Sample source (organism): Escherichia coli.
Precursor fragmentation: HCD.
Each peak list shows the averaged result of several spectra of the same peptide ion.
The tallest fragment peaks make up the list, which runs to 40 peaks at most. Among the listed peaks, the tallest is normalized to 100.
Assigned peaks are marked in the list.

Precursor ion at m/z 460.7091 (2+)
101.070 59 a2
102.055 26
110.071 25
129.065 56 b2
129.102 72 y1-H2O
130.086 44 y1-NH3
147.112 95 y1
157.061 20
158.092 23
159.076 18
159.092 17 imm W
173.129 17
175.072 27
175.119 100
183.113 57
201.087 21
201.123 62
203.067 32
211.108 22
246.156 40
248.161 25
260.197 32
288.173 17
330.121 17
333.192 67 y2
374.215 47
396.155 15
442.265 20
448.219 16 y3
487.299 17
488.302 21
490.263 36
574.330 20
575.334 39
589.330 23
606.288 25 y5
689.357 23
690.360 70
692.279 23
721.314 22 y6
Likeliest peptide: GAADGTN[Deamidated]WK
Probability correct: 99%
Other candidates: none in contention
Formula: C39H57N11O15
Share of listed intensity explained: 34%
Backbone bonds with an ion: 6 of 8
Protein match: D-galactose/methyl-galactoside binding periplasmic protein MglB (mglB, P0AEE5)
Position in protein: 300-308
Species: Escherichia coli